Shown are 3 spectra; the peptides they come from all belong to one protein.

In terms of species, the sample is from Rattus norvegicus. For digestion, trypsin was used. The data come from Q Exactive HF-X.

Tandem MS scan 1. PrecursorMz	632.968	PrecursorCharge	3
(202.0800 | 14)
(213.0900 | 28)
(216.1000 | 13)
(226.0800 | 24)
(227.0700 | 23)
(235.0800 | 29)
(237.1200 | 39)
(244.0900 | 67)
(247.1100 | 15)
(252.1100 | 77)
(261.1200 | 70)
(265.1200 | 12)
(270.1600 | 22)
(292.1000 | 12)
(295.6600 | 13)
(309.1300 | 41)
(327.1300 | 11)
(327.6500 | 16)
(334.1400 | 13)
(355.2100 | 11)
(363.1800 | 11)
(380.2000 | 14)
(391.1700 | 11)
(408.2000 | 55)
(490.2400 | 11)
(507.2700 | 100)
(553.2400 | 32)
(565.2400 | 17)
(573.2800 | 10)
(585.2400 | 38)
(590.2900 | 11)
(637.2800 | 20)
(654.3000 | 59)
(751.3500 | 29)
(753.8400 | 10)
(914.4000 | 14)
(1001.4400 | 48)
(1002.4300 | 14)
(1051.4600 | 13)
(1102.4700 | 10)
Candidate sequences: {"NHGVVM[Oxidation]PDANKENTLNQ": "near certain, 99%"}
Peak labels:
| m/z | ion |
|---|---|
| 507.27 | b5+ |
| 252.11 | b2+ |
| 261.12 | y2+ |
| 244.09 | y2-NH3+ |
| 654.30 | b6+ |
| 408.20 | b4+ |
| 309.13 | b3+ |
| 235.08 | b2-NH3+ |
| 751.35 | b7+ |
| 637.28 | b6-NH3+ |
| 327.65 | b6++ |
| 247.11 | internal-VM[Oxidation] |
| 216.10 | internal-NT |
| 1051.46 | b10+ |
| 292.10 | b3-NH3+ |
| 590.29 | b11++ |
| 490.24 | b5-NH3+ |
| 391.17 | b4-NH3+ |
| 753.84 | b14-NH3++ |

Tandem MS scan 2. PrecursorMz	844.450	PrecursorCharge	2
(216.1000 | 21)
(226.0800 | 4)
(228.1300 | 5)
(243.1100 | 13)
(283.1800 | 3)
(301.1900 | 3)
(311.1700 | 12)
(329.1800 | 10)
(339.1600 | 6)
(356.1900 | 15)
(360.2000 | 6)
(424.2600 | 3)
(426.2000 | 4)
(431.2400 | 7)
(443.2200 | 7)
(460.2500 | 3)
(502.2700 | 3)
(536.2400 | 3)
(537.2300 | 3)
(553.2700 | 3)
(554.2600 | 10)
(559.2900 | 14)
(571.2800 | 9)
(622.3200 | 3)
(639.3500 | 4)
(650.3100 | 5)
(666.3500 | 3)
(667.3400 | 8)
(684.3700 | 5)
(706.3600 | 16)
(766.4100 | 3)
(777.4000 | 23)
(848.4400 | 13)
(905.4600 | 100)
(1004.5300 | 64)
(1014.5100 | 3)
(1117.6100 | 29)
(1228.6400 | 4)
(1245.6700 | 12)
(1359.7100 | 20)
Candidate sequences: {"NTLNQLVGAAFGAAGQR": "near certain, 99%"}
Peak labels:
| m/z | ion |
|---|---|
| 905.46 | y10+ |
| 1004.53 | y11+ |
| 1117.61 | y12+ |
| 777.40 | y8+ |
| 216.10 | b2+ |
| 1359.71 | y14+ |
| 706.36 | y7+ |
| 356.19 | internal-LNQ |
| 559.29 | y6+ |
| 848.44 | y9+ |
| 243.11 | internal-NQ |
| 1245.67 | y13+ |
| 311.17 | b3-H2O+ |
| 329.18 | b3+ |
| 554.26 | b5-NH3+ |
| 571.28 | b5+ |
| 667.34 | b6-NH3+ |
| 443.22 | b4+ |
| 431.24 | y4+ |
| 360.20 | y3+ |
| 684.37 | b6+ |
| 1228.64 | y13-NH3+ |
| 426.20 | b4-NH3+ |
| 766.41 | b7-NH3+ |
| 666.35 | b6-H2O+ |
| 301.19 | a3+ |
| 502.27 | y5+ |
| 553.27 | b5-H2O+ |

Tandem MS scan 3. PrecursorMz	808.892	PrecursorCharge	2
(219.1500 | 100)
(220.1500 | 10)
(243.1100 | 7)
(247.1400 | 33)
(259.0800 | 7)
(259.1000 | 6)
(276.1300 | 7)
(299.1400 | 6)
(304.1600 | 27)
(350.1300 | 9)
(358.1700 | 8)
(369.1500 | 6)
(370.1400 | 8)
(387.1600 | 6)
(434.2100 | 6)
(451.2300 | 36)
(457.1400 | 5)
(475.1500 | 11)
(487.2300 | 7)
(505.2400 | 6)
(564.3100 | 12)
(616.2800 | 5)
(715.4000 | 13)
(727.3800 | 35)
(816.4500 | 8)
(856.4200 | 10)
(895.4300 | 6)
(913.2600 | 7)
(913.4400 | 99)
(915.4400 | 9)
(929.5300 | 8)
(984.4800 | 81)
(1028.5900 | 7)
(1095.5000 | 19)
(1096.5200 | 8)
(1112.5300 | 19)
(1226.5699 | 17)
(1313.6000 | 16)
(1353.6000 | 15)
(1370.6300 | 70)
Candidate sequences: {"FVGSNQAGEYIFER": "near certain, 99%"}
Peak labels:
| m/z | ion |
|---|---|
| 219.15 | a2+ |
| 913.44 | y7+ |
| 984.48 | y8+ |
| 1370.63 | y12+ |
| 451.23 | y3+ |
| 727.38 | y5+ |
| 247.14 | b2+ |
| 304.16 | b3+ |
| 1112.53 | y9+ |
| 1095.50 | y9-NH3+ |
| 1226.57 | y10+ |
| 1313.60 | b12+ |
| 1353.60 | y12-NH3+ |
| 564.31 | y4+ |
| 856.42 | y6+ |
| 358.17 | internal-VGSN |
| 243.11 | internal-NQ |
| 487.23 | b5-H2O+ |
| 895.43 | y7-H2O+ |
| 387.16 | internal-GSNQ |
| 434.21 | y3-NH3+ |
| 505.24 | b5+ |
| 616.28 | b6-NH3+ |

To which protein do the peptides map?
Methylmalonate-semialdehyde/malonate-semialdehyde dehydrogenase [acylating], mitochondrial (Aldh6a1, Q02253).

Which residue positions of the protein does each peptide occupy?
FVGSNQAGEYIFER (259-272), NHGVVMPDANKENTLNQ (288-304), NTLNQLVGAAFGAAGQR (300-316).

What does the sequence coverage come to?
Coverage by residue: 43 of 535 (8%).